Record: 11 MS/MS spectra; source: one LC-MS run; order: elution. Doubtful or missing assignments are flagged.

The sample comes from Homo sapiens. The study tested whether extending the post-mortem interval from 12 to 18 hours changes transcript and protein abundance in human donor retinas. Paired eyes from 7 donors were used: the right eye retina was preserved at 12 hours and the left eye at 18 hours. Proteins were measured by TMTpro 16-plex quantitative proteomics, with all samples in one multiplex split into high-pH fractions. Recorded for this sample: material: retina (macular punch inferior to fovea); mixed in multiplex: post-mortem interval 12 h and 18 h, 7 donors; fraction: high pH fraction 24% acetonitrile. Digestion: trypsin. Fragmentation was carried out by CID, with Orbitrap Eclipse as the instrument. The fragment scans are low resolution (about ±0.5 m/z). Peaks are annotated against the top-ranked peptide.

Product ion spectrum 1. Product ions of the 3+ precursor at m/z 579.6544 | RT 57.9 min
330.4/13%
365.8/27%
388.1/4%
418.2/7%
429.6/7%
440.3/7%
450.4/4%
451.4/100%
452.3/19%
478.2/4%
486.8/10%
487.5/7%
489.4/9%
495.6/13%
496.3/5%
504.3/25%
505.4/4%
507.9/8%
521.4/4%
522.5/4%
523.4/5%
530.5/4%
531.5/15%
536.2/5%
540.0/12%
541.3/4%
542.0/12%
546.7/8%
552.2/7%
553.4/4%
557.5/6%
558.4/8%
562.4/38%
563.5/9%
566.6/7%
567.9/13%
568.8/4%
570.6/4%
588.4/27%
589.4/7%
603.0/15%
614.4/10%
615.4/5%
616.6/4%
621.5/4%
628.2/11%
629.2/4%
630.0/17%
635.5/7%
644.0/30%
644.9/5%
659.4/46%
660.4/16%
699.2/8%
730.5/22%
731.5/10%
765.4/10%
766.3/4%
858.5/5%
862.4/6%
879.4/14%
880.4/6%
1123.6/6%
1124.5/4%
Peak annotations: 451.4 (y1 +K[TMTpro]), 614.4 (y2 +Y), 765.4 (y3 +C[Trioxidation]), 879.4 (y4 +N), 440.3 (y4++), 504.3 (y5++ +Q), 540.0 (y6++ +A), 418.2 (b1 +[TMTpro]-I), 489.4 (b2 +A), 588.4 (b3 +V), 659.4 (b4 +A), 330.4 (b4++), 730.5 (b5 +A), 365.8 (b5++), 858.5 (b6 +Q), 486.8 (b7++ +N), 1123.6 (b8 +C[Trioxidation]), 562.4 (b8++), 644.0 (b9++ +Y), 862.4 (y4-NH3), 452.3 (y1 M+1), 589.4 (b3 M+1), 615.4 (y2 M+1), 731.5 (b5 M+1), 766.3 (y3 M+1), 880.4 (y4 M+1), 1124.5 (b8 M+1)
Assignment: [TMTpro]-IAVAAQNC[Trioxidation]YK[TMTpro] [90%]

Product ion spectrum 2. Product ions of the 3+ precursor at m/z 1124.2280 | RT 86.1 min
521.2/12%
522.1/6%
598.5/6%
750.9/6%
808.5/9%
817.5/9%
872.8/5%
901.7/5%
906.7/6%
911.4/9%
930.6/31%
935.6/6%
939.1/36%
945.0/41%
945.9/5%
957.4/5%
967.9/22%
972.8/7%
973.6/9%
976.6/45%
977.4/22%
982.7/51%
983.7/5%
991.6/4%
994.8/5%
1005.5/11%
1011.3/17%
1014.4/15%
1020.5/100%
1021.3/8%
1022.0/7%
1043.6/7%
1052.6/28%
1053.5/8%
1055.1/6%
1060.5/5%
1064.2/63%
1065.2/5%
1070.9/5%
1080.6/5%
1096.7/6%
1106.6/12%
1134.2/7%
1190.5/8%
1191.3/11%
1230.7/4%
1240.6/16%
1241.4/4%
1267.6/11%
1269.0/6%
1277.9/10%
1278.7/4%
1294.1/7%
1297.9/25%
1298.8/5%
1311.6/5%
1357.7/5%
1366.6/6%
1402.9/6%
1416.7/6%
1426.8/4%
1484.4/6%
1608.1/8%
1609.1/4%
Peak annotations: 991.6 (y8), 1267.6 (y10 +YI), 1277.9 (y19++), 1402.9 (y21++ +YS), 1484.4 (y22++ +Y), 817.5 (b4), 750.9 (b8++), 808.5 (b9++ +D), 930.6 (b11++ +ED), 1052.6 (b13++ +ED), 1134.2 (b14++ +Y), 1190.5 (b15++ +I), 1240.6 (b16++ +V), 1297.9 (b17++ +D), 911.4 (b18+++ +H), 1416.7 (b19++ +T), 945.0 (b19+++), 982.7 (b20+++ +I), 1020.5 (b21+++ +I), 1064.2 (b22+++ +M), 521.2 (y4-H2O), 973.6 (y8-H2O), 1043.6 (b13-H2O++)
Assignment: [TMTpro]-VYYSPGPK[TMTpro]DEDEDYIVDHTIIMY [99%]

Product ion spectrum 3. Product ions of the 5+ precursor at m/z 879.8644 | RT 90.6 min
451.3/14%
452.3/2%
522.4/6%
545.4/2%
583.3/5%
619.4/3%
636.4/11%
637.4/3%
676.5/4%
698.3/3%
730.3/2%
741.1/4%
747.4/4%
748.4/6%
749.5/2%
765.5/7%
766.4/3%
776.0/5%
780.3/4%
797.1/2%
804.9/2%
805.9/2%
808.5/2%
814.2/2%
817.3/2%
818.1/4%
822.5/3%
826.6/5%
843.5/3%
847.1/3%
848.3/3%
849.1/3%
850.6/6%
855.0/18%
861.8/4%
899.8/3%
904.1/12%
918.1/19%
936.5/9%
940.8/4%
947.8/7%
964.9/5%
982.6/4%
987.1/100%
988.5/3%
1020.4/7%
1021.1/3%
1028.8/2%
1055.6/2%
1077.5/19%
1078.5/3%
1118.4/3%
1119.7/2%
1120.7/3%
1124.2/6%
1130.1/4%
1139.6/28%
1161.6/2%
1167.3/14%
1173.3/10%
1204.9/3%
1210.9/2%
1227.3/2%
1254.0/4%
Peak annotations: 451.3 (y1 +K[TMTpro]), 522.4 (y2 +A), 636.4 (y3 +N), 765.5 (y4 +E), 1077.5 (b24+++), 1139.6 (b25+++ +W), 1173.3 (b26+++ +T), 747.4 (y4-H2O), 452.3 (y1 M+1), 637.4 (y3 M+1), 766.4 (y4 M+1)
Assignment: [TMTpro]-K[TMTpro]EEQEVQATLESEEVDLNAGLHGNWTLENAK[TMTpro] at M+1 [90%]

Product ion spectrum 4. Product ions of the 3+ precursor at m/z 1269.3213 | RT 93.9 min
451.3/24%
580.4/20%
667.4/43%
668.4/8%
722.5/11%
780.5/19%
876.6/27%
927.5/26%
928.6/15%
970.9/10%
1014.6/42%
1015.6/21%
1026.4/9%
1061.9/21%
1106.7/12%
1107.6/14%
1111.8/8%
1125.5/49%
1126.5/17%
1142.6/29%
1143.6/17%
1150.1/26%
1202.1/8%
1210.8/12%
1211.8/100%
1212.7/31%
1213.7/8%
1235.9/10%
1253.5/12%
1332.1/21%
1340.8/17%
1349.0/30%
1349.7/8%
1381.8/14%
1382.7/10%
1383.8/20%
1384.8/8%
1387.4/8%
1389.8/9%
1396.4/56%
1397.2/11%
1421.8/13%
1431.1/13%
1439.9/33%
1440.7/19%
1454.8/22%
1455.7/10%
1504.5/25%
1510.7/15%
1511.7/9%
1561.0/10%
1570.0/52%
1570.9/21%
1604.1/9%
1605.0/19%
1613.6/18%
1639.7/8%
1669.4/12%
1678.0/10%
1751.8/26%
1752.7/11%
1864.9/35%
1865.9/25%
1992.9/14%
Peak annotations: 451.3 (y1 +K[TMTpro]), 580.4 (y2 +E), 667.4 (y3 +S), 780.5 (y4 +L), 927.5 (y5 +F), 1014.6 (y6 +S), 1142.6 (y7 +Q), 1383.8 (y9 +LQ), 1454.8 (y10 +A), 970.9 (y14++), 1340.8 (y20++), 1026.4 (b6), 1125.5 (b7 +V), 1253.5 (b8 +Q), 1510.7 (b10 +QE), 1751.8 (b12 +QL), 876.6 (b12++), 1864.9 (b13 +L), 1992.9 (b14 +Q), 1061.9 (b15++ +E), 1111.8 (b16++ +T), 1211.8 (b18++ +QA), 1332.1 (b20++ +LQ), 1396.4 (b21++ +Q), 1439.9 (b22++ +S), 1570.0 (b24++ +FL), 1613.6 (b25++ +S), 1678.0 (b26++ +E), 1107.6 (b7-H2O), 1387.4 (b21-H2O++), 668.4 (y3 M+1), 928.6 (y5 M+1), 1015.6 (y6 M+1), 1126.5 (b7 M+1), 1143.6 (y7 M+1), 1384.8 (y9 M+1), 1455.7 (y10 M+1), 1511.7 (b10 M+1), 1752.7 (b12 M+1), 1865.9 (b13 M+1)
Assignment: [TMTpro]-SEEM[Oxidation]QTVQQEQLLQETQALQQSFLSEK[TMTpro] at M+1 [99%]

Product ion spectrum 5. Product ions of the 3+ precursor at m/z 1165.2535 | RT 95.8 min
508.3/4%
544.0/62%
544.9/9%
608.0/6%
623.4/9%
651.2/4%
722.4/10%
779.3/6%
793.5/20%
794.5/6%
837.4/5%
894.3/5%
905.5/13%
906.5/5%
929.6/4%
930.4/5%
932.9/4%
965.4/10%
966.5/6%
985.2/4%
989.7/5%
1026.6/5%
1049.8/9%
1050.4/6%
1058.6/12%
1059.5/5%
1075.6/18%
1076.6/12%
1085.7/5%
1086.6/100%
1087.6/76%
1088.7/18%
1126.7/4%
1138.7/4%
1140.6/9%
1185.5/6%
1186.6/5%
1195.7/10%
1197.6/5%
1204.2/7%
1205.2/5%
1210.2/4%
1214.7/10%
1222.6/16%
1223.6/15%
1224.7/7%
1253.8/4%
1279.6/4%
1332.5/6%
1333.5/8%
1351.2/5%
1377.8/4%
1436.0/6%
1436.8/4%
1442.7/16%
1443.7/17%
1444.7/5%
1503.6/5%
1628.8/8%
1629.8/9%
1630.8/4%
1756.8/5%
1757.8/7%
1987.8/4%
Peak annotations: 508.3 (y2 +GK[TMTpro]), 623.4 (y3 +D), 722.4 (y4 +V), 793.5 (y5 +A), 989.7 (y7 +PV), 1086.6 (y8 +P), 544.0 (y8++), 1214.7 (y9 +Q), 608.0 (y9++), 1377.8 (y10 +Y), 932.9 (y14++), 905.5 (b5), 1075.6 (b7 +GL), 1222.6 (b8 +F), 1279.6 (b9 +G), 1442.7 (b10 +Y), 1628.8 (b11 +W), 1756.8 (b12 +Q), 929.6 (b13++ +T), 1058.6 (b15++ +EE), 1204.2 (b17++ +YQ), 1197.6 (y9-NH3), 1049.8 (b15-H2O++), 794.5 (y5 M+1), 906.5 (b5 M+1), 1076.6 (b7 M+1), 1087.6 (y8 M+1), 1223.6 (b8 M+1), 1443.7 (b10 M+1), 1629.8 (b11 M+1)
Assignment: [TMTpro]-EENDLGLFGYWQTEEYQPPVAVDGK[TMTpro] at M+1 [85%]

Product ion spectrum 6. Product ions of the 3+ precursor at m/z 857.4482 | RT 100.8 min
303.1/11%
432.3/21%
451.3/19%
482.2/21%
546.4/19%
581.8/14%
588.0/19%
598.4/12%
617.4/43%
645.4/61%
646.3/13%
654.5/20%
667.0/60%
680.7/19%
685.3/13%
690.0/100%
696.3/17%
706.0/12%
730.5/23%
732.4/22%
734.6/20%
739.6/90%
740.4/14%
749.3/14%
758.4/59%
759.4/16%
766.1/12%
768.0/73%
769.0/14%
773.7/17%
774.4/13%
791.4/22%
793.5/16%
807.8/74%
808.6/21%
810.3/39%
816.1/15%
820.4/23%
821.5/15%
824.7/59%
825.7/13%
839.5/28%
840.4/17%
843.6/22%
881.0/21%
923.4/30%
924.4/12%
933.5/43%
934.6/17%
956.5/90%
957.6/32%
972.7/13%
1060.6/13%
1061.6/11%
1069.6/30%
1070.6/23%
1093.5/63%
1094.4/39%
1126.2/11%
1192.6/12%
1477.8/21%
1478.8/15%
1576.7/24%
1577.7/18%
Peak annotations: 303.1 (y2 +QR), 432.3 (y3 +E), 696.3 (y5 +C[Trioxidation]L), 810.3 (y6 +N), 923.4 (y7 +L), 1093.5 (y9 +GL), 791.4 (y14++), 749.3 (b4), 820.4 (b5 +A), 933.5 (b6 +L), 546.4 (b8++ +GT), 654.5 (b10++ +TD), 1477.8 (b12 +AV), 739.6 (b12++), 768.0 (b13++ +G), 824.7 (b14++ +L), 881.0 (b15++ +L), 645.4 (b10-H2O++), 730.5 (b12-H2O++), 680.7 (y12-H2O++ or b11-H2O++), 690.0 (b11++ or y12++), 1192.6 (y10 or b9), 821.5 (b5 M+1), 924.4 (y7 M+1), 934.6 (b6 M+1), 1094.4 (y9 M+1), 1478.8 (b12 M+1)
Assignment: [TMTpro]-TELTALGTTDAVGLLNC[Trioxidation]LEQR [85%]

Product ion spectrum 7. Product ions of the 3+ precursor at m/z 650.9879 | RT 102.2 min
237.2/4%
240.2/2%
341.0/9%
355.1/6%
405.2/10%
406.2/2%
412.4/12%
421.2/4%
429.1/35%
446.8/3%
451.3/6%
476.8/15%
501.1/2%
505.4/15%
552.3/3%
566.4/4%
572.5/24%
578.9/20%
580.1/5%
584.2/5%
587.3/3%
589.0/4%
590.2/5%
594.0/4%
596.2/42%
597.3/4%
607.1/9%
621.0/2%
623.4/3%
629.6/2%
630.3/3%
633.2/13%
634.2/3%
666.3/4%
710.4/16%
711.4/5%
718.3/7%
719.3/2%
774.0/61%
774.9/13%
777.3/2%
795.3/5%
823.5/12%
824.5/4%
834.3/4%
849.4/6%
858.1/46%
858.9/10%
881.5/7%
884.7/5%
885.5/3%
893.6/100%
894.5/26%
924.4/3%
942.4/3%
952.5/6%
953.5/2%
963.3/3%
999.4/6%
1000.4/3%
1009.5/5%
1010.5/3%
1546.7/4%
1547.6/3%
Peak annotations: 237.2 (y2 +AF), 405.2 (y4 +PA), 552.3 (y5 +M[Oxidation]), 666.3 (y6 +N), 795.3 (y7 +E), 942.4 (y8 +F), 999.4 (y9 +G), 597.3 (b2 +[TMTpro]-EY), 710.4 (b3 +I), 823.5 (b4 +I), 412.4 (b4++), 952.5 (b5 +E), 476.8 (b5++), 1009.5 (b6 +G), 505.4 (b6++), 578.9 (b7++ +F), 1546.7 (b10 +ENM[Oxidation]), 774.0 (b10++), 858.1 (b12++ +PA), 893.6 (b13++ +A), 711.4 (b3 M+1), 824.5 (b4 M+1), 953.5 (b5 M+1), 1000.4 (y9 M+1), 1010.5 (b6 M+1), 1547.6 (b10 M+1)
Assignment: [TMTpro]-EYIIEGFENM[Oxidation]PAAF [90%]

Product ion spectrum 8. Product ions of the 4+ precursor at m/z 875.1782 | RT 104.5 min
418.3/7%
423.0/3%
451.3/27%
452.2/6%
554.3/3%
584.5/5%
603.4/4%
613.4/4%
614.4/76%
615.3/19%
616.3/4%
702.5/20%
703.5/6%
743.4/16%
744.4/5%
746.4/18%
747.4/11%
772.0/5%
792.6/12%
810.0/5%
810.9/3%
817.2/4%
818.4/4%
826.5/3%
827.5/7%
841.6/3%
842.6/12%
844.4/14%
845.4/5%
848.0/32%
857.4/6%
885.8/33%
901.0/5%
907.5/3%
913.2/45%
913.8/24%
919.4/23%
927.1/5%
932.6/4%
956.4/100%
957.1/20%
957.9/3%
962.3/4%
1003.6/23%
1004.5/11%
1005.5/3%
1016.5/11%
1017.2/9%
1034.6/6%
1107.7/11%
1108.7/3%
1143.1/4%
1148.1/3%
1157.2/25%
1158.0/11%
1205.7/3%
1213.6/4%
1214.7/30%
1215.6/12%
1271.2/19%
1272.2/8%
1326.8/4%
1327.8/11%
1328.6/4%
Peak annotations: 451.3 (y1 +K[TMTpro]), 614.4 (y2 +Y), 743.4 (y3 +E), 844.4 (y4 +T), 418.3 (b1 +[TMTpro]-I), 603.4 (b3 +AN), 702.5 (b4 +V), 901.0 (b13++), 1107.7 (b16++ +C[Trioxidation]DF), 1157.2 (b17++ +V), 1214.7 (b18++ +D), 1271.2 (b19++ +I), 1327.8 (b20++ +L), 826.5 (y4-H2O), 818.4 (b12-H2O++), 452.2 (y1 M+1), 615.3 (y2 M+1), 703.5 (b4 M+1), 744.4 (y3 M+1), 845.4 (y4 M+1)
Assignment: [TMTpro]-IANVPNTEEDEHFC[Trioxidation]DFVDILTEYK[TMTpro] [85%]

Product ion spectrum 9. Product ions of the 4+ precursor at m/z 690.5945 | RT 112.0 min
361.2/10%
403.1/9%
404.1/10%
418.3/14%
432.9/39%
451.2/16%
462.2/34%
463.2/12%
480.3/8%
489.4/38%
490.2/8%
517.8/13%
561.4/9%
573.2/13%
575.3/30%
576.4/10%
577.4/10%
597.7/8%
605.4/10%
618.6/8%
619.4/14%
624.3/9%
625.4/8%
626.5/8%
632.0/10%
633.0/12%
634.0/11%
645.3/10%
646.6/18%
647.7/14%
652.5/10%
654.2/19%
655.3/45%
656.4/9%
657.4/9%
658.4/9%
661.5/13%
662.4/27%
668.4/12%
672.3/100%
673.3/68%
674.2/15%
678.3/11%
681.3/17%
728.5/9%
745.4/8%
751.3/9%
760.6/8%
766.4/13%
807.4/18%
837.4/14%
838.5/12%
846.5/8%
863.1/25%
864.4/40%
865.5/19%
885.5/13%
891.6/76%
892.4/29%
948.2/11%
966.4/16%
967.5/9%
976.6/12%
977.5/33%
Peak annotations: 361.2 (y2 +WR), 462.2 (y3 +T), 575.3 (y4 +I), 837.4 (y6 +DF), 966.4 (y7 +E), 863.1 (y14++), 891.6 (y15++ +G), 976.6 (y17++ +GL), 418.3 (b1 +[TMTpro]-I), 807.4 (b4 +FEL), 864.4 (b5 +G), 432.9 (b5++), 977.5 (b6 +L), 489.4 (b6++), 846.5 (b5-H2O), 681.3 (b10-H2O++ or y11-H2O++), 463.2 (y3 M+1), 576.4 (y4 M+1), 865.5 (b5 M+1), 967.5 (y7 M+1)
Assignment: [TMTpro]-IFELGLGDDDGNLEEDFITWR at M+1 [98%]

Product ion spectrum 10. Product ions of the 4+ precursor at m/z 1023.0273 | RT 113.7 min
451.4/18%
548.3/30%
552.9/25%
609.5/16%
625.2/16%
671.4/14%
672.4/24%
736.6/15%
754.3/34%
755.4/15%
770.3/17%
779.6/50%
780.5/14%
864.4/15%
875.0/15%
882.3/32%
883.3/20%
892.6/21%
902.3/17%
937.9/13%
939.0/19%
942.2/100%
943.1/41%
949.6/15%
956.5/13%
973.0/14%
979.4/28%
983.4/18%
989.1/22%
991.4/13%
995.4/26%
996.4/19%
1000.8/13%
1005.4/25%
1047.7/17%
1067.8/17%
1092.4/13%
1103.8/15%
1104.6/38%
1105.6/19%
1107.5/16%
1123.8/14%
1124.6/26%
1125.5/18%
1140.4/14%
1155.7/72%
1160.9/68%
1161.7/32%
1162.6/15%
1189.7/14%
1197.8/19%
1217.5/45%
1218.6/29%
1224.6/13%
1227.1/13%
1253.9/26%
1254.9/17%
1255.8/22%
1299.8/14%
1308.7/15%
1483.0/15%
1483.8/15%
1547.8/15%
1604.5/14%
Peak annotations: 625.2 (y5), 754.3 (y6 +E), 882.3 (y7 +Q), 995.4 (y8 +L), 1124.6 (y9 +E), 1103.8 (y19++), 991.4 (b6), 1104.6 (b7 +L), 779.6 (b11++), 892.6 (b13++ +PE), 942.2 (b14++ +V), 1047.7 (b16++ +PN), 1160.9 (b18++ +II), 1253.9 (b20++ +GE), 1483.0 (b24++), 1547.8 (b25++ +E), 1107.5 (y9-NH3), 1217.5 (y21++ or b8), 755.4 (y6 M+1), 883.3 (y7 M+1), 996.4 (y8 M+1), 1105.6 (b7 M+1), 1125.5 (y9 M+1)
Assignment: [TMTpro]-LSELEDLLPSRPEVPNIIGETEEVELQEFDSTR at M+1 [70%]; else [TMTpro]-LSELEDLLPSRPEVPN[Deamidated]IIGETEEVELQEFDSTR [15%]

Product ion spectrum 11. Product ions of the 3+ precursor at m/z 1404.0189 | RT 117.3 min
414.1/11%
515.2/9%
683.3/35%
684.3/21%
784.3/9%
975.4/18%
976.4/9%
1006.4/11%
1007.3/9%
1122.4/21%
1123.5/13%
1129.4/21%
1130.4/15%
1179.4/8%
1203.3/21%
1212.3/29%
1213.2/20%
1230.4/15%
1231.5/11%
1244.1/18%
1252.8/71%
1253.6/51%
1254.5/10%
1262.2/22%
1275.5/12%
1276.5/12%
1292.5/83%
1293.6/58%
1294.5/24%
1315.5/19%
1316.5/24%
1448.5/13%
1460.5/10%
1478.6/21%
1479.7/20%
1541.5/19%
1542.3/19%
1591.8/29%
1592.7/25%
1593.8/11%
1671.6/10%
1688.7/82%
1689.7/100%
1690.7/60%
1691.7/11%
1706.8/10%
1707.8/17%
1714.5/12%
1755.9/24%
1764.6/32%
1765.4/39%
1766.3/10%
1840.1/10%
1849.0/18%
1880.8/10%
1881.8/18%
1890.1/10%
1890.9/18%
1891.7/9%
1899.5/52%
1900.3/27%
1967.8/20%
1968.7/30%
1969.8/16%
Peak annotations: 414.1 (y4), 515.2 (y5 +T), 683.3 (y7 +PA), 784.3 (y8 +T), 1129.4 (y11 +SEE), 1315.5 (y12 +W), 1688.7 (y15 +PYL), 975.4 (b6), 1122.4 (b7 +F), 1179.4 (b8 +G), 1292.5 (b9 +I), 1478.6 (b10 +W), 1591.8 (b11 +L), 1706.8 (b12 +D), 1880.8 (b14 +SS), 1967.8 (b15 +S), 1212.3 (b19++), 1448.5 (b23++), 1541.5 (b24++ +W), 1764.6 (b28++), 1671.6 (y15-NH3), 1275.5 (b9-NH3), 1460.5 (b10-H2O), 1689.7 (b12-NH3), 1252.8 (b20-H2O++), 976.4 (b6 M+1), 1123.5 (b7 M+1), 1130.4 (y11 M+1), 1293.6 (b9 M+1), 1479.7 (b10 M+1), 1592.7 (b11 M+1), 1690.7 (b12-NH3 M+1), 1968.7 (b15 M+1)
Assignment: [TMTpro]-VQADEQFGIWLDSSSPEQTVPYLWSEETPATPIGQ [90%]